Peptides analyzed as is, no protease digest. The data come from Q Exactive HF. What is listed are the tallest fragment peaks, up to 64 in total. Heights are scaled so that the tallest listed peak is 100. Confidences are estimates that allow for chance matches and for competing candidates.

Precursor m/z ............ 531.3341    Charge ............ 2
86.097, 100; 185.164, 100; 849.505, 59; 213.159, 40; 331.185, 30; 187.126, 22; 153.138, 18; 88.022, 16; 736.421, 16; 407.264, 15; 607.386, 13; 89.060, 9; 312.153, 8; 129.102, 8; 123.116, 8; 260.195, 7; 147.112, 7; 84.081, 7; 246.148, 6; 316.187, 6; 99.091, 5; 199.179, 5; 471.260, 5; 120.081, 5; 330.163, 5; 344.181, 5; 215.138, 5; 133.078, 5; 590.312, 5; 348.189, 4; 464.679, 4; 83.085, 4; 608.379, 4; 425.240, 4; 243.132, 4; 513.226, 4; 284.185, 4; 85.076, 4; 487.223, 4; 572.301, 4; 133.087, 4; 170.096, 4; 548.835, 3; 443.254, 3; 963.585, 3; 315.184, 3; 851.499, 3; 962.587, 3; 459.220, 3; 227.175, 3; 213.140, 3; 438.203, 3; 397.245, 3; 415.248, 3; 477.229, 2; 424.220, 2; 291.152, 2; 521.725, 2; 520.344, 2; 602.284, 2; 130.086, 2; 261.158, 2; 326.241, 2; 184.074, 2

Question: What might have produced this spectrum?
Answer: VILESIFLK (95%)

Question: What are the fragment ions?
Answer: {"86.097": "L/I immonium", "185.164": "a2", "849.505": "y7", "213.159": "b2", "736.421": "y6", "407.264": "y3", "312.153": "int. LES-H2O", "129.102": "y1-H2O", "260.195": "y2", "147.112": "y1", "84.081": "K-NH3 immonium", "199.179": "int. IL-CO", "120.081": "F immonium", "330.163": "int. LES", "215.138": "int. LE-CO", "348.189": "int. SIF", "243.132": "int. LE", "963.585": "y8 isotope", "962.587": "y8", "227.175": "int. IL", "477.229": "int. ESIF", "520.344": "y4", "130.086": "y1-NH3", "261.158": "int. IF", "326.241": "b3"}

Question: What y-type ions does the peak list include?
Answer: y1, y2, y3, y4, y6, y7 and y8.